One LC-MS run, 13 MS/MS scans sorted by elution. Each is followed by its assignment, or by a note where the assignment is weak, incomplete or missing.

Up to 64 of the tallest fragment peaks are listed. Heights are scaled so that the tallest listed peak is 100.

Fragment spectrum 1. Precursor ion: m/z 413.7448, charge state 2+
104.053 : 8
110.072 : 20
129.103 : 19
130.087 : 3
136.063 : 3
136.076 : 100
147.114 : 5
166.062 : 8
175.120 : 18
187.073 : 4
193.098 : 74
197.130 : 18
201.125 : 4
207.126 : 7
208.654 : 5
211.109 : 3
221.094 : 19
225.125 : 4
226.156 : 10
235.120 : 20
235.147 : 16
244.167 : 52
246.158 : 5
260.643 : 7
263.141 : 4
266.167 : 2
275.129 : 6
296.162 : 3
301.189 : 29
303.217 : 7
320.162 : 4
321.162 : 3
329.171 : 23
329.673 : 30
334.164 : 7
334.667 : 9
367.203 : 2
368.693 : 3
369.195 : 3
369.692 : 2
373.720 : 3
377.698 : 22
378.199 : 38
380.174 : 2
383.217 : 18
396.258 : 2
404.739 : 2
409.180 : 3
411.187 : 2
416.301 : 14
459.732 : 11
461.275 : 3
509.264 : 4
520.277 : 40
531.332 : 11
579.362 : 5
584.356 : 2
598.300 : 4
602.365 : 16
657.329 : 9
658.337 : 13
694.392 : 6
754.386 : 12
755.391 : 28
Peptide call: [Gln->pyro-Glu]-QLEGLKR
Chance of being right: 90%
Mods: cyclisation to pyroglutamate on the N-terminus | Molecular formula: C36H63N11O11 | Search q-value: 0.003 | Species: Acididesulfobacillus acetoxydans
Matched peaks: {"197.13": "a2", "175.12": "y1", "602.37": "y5", "416.30": "y3", "303.22": "y2", "225.13": "b2", "404.74": "p-H2O^2", "411.19": "b4", "584.36": "y5-H2O"}
Looks chimeric with: GYVYPHHHAR, 3+, precursor 412.87. Ions: b2 221.09, y2 246.16, b3 320.16, y3 383.22, y4 520.28, y6 754.39

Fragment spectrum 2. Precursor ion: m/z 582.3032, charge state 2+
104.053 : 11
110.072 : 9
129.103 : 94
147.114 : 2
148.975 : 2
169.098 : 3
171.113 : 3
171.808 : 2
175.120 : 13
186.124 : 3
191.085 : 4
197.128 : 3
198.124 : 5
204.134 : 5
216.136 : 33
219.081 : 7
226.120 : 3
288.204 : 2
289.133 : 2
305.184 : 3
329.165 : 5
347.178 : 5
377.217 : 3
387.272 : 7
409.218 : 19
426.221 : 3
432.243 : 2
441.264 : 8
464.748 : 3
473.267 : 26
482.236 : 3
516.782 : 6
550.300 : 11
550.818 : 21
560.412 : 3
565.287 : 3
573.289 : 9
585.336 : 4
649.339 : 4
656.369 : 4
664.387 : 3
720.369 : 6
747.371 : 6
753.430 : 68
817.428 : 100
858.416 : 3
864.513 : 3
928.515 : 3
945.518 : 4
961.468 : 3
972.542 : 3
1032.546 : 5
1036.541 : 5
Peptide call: MSKPAM[Oxidation]DVLR
Chance of being right: 99%
Mods: oxidation on M6 | Molecular formula: C48H86N14O15S2 | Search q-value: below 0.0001 | Species: Acididesulfobacillus acetoxydans
Matched peaks: {"817.43": "y7", "753.43": "y7-CH4SO", "216.14": "SK internal", "473.27": "y8^2", "409.22": "y7^2", "175.12": "y1", "550.30": "p-CH4SO^2", "104.05": "imm(M)", "573.29": "p-H2O^2", "441.26": "y8-CH4SO^2", "387.27": "y3", "219.08": "b2", "516.78": "y9^2", "720.37": "y6", "198.12": "SK-H2O internal", "347.18": "b3", "1032.55": "y9", "329.17": "b3-H2O", "191.09": "a2", "945.52": "y8", "649.34": "y5", "585.34": "y5-CH4SO", "426.22": "b4-H2O", "464.75": "y8-NH3^2", "377.22": "y7-CH4SO^2", "169.10": "PA internal", "288.20": "y2"}

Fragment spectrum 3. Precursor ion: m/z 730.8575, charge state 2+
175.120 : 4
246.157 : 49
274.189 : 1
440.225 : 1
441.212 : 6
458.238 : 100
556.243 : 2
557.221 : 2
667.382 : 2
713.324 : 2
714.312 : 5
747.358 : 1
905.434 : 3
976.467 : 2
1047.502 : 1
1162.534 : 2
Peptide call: AVQDAAGTAESGEVR
Chance of being right: 90%
Mods: none | Molecular formula: C58H97N19O25 | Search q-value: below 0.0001 | Species: Acididesulfobacillus acetoxydans
Matched peaks: {"175.12": "y1", "905.43": "y9", "976.47": "y10", "1162.53": "y12", "274.19": "y2", "747.36": "y7", "1047.50": "y11"}

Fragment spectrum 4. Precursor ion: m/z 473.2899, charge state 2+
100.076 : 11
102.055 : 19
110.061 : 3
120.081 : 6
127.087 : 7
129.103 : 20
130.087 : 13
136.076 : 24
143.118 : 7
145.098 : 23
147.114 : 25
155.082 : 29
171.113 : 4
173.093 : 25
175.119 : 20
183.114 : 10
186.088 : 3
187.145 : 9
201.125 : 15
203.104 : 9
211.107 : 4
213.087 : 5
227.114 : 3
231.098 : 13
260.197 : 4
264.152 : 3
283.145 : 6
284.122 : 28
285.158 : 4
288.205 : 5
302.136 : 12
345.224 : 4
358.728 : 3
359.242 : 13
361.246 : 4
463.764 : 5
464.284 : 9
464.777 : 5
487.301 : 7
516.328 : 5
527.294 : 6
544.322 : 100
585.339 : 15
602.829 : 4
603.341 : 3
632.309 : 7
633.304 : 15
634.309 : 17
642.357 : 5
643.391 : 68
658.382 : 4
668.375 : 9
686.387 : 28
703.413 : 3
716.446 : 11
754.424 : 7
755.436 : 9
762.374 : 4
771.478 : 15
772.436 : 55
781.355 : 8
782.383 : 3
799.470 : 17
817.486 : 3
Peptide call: SRVLETLK
Chance of being right: 90%
Mods: none | Molecular formula: C41H76N12O13 | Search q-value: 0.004 | Species: Acididesulfobacillus acetoxydans
Matched peaks: {"686.39": "b6", "147.11": "y1", "129.10": "y1-H2O", "102.06": "imm(E)", "799.47": "b7", "585.34": "b5", "771.48": "a7", "130.09": "y1-NH3", "668.38": "b6-H2O", "464.28": "p-H2O^2", "464.78": "p-NH3^2", "361.25": "y3", "260.20": "y2", "227.11": "b2-NH3"}
Looks chimeric with: ATEVGQALR, 2+, precursor 472.76. Ions: b2 173.09, y1 175.12, y2 288.21, b3 302.14, y3 359.24, y4 487.30, y5 544.32, y6 643.39, y7 772.44

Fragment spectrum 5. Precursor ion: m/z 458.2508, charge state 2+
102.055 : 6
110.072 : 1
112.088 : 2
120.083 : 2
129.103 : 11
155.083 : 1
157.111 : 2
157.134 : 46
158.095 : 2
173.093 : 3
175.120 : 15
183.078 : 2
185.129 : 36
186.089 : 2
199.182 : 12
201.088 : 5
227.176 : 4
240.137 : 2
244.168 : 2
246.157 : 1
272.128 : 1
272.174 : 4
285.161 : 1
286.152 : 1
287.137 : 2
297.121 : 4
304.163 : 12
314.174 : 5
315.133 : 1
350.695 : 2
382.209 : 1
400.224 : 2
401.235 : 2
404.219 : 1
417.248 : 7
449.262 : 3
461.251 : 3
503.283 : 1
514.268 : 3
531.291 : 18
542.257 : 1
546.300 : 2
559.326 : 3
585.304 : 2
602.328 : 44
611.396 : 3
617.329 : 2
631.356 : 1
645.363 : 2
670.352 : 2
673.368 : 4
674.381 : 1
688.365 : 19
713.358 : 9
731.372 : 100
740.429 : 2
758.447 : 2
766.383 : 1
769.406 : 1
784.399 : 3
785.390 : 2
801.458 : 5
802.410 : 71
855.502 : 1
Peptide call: LAEANLER
Chance of being right: 99%
Mods: none | Molecular formula: C38H66N12O14 | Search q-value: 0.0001 | Species: Acididesulfobacillus acetoxydans
Matched peaks: {"731.37": "y6", "802.41": "y7", "157.13": "a2", "602.33": "y5", "185.13": "b2", "531.29": "y4", "175.12": "y1", "304.16": "y2", "713.36": "y6-H2O", "417.25": "y3", "102.06": "imm(E)", "201.09": "AE internal", "314.17": "b3", "297.12": "EAN-H2O internal", "173.09": "AE-CO internal", "514.27": "y4-NH3", "784.40": "y7-H2O", "785.39": "y7-NH3", "400.22": "y3-NH3", "158.10": "y1-NH3", "183.08": "AE-H2O internal", "186.09": "AN internal", "585.30": "y5-NH3", "157.11": "y1-H2O", "112.09": "imm(R-NH3)", "287.14": "y2-NH3", "286.15": "y2-H2O", "315.13": "EAN internal"}

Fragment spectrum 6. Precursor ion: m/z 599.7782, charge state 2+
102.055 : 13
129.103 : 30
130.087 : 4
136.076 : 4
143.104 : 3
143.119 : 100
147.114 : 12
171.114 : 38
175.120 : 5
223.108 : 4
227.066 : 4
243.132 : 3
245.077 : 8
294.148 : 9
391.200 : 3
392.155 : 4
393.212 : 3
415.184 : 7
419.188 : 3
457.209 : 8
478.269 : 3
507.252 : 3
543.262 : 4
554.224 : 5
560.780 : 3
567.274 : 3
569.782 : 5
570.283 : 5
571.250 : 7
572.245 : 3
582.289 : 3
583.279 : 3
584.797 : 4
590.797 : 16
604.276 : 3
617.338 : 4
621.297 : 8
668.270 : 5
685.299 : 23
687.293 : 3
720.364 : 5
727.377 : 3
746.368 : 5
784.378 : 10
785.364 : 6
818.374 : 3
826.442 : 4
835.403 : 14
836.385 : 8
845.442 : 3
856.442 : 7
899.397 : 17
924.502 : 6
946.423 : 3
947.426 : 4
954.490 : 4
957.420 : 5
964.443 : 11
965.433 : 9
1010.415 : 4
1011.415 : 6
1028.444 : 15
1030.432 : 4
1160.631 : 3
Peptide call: GLEDVNNYM[Oxidation]K
Chance of being right: 99%
Mods: oxidation on M9 | Molecular formula: C50H79N13O19S | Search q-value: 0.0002 | Species: Acididesulfobacillus acetoxydans
Matched peaks: {"143.12": "a2", "171.11": "b2", "129.10": "y1-H2O", "685.30": "y5", "899.40": "y7", "1028.44": "y8", "835.40": "y7-CH4SO", "102.06": "imm(E)", "147.11": "y1", "964.44": "y8-CH4SO", "784.38": "y6", "294.15": "y2", "457.21": "y3", "245.08": "ED internal", "621.30": "y5-CH4SO", "415.18": "b4", "571.25": "y4", "1011.42": "y8-NH3", "554.22": "y4-NH3", "668.27": "y5-NH3", "130.09": "y1-NH3", "136.08": "imm(Y)", "1010.42": "y8-H2O", "227.07": "ED-H2O internal", "392.16": "NNY internal", "393.21": "y3-CH4SO"}

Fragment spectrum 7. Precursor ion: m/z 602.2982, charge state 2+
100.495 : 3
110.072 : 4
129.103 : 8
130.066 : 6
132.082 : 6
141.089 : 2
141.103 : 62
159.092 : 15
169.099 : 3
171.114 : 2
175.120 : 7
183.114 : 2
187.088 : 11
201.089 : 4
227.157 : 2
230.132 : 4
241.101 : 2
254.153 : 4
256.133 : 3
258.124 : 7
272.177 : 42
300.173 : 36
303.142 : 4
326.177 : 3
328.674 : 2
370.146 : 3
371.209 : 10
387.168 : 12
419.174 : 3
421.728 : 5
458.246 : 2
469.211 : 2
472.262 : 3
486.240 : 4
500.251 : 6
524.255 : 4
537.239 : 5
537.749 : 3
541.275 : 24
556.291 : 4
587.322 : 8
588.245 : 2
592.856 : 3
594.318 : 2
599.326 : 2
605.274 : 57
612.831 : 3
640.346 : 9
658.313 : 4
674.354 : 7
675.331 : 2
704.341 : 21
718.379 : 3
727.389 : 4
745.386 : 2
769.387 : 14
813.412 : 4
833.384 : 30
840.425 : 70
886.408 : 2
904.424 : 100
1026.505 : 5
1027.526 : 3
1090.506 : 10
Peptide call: IWAEVPM[Oxidation]GER
Chance of being right: 99%
Mods: oxidation on M7 | Molecular formula: C53H82N14O16S | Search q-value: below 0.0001 | Species: Acididesulfobacillus acetoxydans
Matched peaks: {"904.42": "y8", "840.43": "y8-CH4SO", "605.27": "y5", "272.18": "a2", "300.17": "b2", "833.38": "y7", "541.28": "y5-CH4SO", "704.34": "y6", "159.09": "imm(W)", "769.39": "y7-CH4SO", "387.17": "WAE internal", "371.21": "b3", "1090.51": "y9", "640.35": "y6-CH4SO", "175.12": "y1", "258.12": "WA internal", "500.25": "b4", "1026.51": "y9-CH4SO", "537.24": "y9-NH3^2", "486.24": "WAEV internal", "230.13": "WA-CO internal", "201.09": "AE internal", "303.14": "y5^2", "599.33": "b5", "588.25": "y5-NH3", "886.41": "y8-H2O"}

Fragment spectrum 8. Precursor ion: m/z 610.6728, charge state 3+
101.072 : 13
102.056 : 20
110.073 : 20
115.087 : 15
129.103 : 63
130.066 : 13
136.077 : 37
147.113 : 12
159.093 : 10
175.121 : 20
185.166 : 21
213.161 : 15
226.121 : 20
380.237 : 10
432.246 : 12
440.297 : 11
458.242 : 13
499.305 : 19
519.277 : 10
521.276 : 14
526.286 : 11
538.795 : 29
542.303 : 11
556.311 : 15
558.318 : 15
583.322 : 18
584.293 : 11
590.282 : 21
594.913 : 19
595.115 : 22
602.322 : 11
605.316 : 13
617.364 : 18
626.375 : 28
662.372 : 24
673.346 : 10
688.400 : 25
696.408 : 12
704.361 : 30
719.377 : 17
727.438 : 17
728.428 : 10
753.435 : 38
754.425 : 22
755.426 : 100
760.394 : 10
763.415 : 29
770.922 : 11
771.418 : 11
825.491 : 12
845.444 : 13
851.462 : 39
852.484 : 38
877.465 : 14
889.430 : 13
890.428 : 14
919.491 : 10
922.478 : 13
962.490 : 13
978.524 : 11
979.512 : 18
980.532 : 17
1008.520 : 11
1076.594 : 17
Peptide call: TREPVLGVSQTYLNPR
Chance of being right: 99%
Mods: none | Molecular formula: C80H132N24O25 | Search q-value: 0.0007 | Species: Acididesulfobacillus acetoxydans
Matched peaks: {"753.44": "b7", "852.48": "b8", "136.08": "imm(Y)", "763.42": "y6", "662.37": "y5", "102.06": "imm(E)", "175.12": "y1", "499.31": "y4", "583.32": "b5", "101.07": "imm(Q)", "696.41": "b6", "771.42": "b14-NH3^2", "978.52": "y8", "770.92": "b14-H2O^2"}

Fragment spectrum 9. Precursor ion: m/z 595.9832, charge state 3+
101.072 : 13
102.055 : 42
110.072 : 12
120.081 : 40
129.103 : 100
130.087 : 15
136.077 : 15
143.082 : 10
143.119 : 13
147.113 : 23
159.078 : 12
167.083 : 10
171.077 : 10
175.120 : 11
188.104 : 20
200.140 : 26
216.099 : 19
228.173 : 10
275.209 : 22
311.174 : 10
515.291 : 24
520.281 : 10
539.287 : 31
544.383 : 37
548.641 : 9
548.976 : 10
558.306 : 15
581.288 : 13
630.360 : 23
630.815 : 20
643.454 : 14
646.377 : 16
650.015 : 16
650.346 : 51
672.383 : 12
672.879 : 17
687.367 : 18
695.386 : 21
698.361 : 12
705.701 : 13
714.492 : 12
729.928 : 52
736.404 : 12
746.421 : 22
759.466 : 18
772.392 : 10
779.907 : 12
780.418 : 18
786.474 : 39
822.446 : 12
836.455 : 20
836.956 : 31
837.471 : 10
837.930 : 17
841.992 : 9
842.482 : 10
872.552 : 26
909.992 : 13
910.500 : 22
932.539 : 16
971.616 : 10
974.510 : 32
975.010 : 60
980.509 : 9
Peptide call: NIDGQISLSLDPEKTR
Chance of being right: 65%
Other candidates: DAQQGVELARQWSAVK, 10%; other, 25%
Matched peaks (top candidate): {"102.06": "imm(E)", "836.96": "y15^2 M+1", "200.14": "a2", "515.29": "y4-H2O", "630.36": "y5", "836.46": "y15^2", "101.07": "imm(Q)", "779.91": "y14^2", "175.12": "y1"}

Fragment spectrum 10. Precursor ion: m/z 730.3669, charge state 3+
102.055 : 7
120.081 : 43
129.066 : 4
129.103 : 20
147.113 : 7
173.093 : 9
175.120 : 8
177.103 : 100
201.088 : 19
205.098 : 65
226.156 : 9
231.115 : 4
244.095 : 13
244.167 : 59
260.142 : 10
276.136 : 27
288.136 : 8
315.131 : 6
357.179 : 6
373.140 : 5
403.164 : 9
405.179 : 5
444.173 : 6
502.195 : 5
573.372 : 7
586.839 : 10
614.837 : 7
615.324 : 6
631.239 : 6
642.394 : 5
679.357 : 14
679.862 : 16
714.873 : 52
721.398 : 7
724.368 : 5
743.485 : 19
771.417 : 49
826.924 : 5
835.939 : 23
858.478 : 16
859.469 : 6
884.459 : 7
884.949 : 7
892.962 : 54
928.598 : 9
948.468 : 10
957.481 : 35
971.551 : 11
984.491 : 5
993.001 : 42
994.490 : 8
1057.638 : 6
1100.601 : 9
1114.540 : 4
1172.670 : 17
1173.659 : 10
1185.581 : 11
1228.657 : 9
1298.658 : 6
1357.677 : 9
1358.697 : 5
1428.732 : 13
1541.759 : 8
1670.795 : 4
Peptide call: GFAENELAEQELSERELPK
Chance of being right: 99%
Mods: none | Molecular formula: C94H149N25O35 | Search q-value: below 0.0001 | Species: Acididesulfobacillus acetoxydans
Matched peaks: {"177.10": "a2", "205.10": "b2", "244.17": "y2", "892.96": "y15^2", "714.87": "y12^2", "771.42": "y13^2", "120.08": "imm(F)", "993.00": "y17^2", "957.48": "y16^2", "276.14": "b3", "835.94": "y14^2", "129.10": "y1-H2O", "201.09": "AE internal", "679.86": "y11^2 M+1", "858.48": "y7", "679.36": "y11^2", "244.10": "EN internal", "1428.73": "y12", "971.55": "y8", "948.47": "y16-H2O^2", "1100.60": "y9", "226.16": "y2-H2O", "1228.66": "y10", "173.09": "AE-CO internal", "102.06": "imm(E)", "614.84": "y10^2", "147.11": "y1", "315.13": "AEN internal", "444.17": "AENE internal", "631.24": "b6-NH3", "357.18": "NEL internal", "984.49": "y17-NH3^2", "642.39": "y5", "724.37": "p-H2O^3", "373.14": "ENE internal", "502.20": "b5-NH3", "826.92": "y14-H2O^2", "405.18": "b4"}
Looks chimeric with: TWDEGKGITLALR, 2+, precursor 730.40. Ions: y1 175.12, b2 288.14, b3 403.16, y5 573.37, y7 743.49, y9 928.60, y10 1057.64, y11 1172.67

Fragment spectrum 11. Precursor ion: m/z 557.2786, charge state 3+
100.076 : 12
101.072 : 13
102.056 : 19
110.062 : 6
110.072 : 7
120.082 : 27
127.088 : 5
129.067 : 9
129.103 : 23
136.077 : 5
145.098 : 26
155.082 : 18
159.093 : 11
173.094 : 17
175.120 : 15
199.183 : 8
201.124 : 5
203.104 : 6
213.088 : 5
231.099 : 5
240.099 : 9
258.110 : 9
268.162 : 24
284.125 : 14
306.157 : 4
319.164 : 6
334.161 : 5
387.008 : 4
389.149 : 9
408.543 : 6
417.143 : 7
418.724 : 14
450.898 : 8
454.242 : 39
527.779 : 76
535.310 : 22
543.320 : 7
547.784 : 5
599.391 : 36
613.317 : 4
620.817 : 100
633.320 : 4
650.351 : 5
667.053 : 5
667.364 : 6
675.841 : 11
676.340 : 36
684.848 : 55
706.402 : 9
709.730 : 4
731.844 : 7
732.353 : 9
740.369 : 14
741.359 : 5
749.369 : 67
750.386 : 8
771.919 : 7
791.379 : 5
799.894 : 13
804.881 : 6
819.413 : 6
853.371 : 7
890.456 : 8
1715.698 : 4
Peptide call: ATEQWFASVDGFRR
Chance of being right: 99%
Mods: none | Molecular formula: C75H108N22O22 | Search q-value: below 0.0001 | Species: Acididesulfobacillus acetoxydans
Matched peaks: {"620.82": "y10^2", "527.78": "y9^2", "749.37": "y12^2", "684.85": "y11^2", "454.24": "y8^2", "676.34": "y11-NH3^2", "120.08": "imm(F)", "145.10": "a2", "268.16": "y4^2", "535.31": "y4", "102.06": "imm(E)", "155.08": "b2-H2O", "173.09": "b2", "175.12": "y1", "740.37": "y12-H2O^2", "418.72": "y7^2", "284.13": "b3-H2O", "799.89": "y13^2", "101.07": "imm(Q)", "675.84": "y11-H2O^2", "159.09": "imm(W)", "258.11": "EQ internal", "240.10": "EQ-H2O internal", "890.46": "y8-NH3", "203.10": "TE-CO internal", "819.41": "y7-NH3", "213.09": "TE-H2O internal", "231.10": "TE internal", "791.38": "y13-NH3^2", "633.32": "y5-NH3"}

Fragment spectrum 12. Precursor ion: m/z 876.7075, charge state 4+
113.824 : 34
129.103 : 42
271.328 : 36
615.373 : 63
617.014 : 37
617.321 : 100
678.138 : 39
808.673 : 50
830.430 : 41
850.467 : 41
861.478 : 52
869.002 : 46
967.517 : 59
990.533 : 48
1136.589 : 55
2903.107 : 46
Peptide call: FGSPLITNDGVTIAREIELEDPFENMGAQLVK
Chance of being right: 60%
Other candidates: other, 40%
Matched peaks: {"617.32": "y11^2", "615.37": "y6", "1136.59": "y10", "129.10": "y1-H2O", "830.43": "b8"}

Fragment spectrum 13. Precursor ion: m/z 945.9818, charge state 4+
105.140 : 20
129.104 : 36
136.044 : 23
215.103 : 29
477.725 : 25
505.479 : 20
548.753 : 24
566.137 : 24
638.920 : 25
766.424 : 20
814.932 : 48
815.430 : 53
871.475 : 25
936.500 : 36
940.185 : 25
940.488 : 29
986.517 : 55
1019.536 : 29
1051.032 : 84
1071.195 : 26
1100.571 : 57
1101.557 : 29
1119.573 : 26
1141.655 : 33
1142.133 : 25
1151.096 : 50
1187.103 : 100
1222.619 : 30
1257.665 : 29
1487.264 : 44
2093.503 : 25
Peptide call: VDVPAAWAGAAEEAAATVETELPAFIRDVHNKM[Oxidation]ER
Chance of being right: 60%
Other candidates: other, 40%
Matched peaks: {"1051.03": "y17^2", "1100.57": "y18^2", "986.52": "y16^2", "815.43": "y13^2 M+1", "1151.10": "y19^2", "814.93": "y13^2", "215.10": "b2", "1257.67": "y22^2", "871.48": "y14^2"}

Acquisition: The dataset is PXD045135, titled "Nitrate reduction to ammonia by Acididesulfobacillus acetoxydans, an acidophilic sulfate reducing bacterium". Species of origin: Acididesulfobacillus acetoxydans. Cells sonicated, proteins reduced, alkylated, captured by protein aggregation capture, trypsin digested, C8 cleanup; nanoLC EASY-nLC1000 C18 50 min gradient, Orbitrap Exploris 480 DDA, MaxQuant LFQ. Sample conditions: strain: DSM 29876; material: cells; medium: anoxic basal medium with glycerol and yeast extract; time: mid-exponential phase; treatment: sulfate as electron acceptor (20 mM sulfate). Peptides were generated by digestion with trypsin. MS instrument: Orbitrap Exploris 480 | fragmentation: HCD.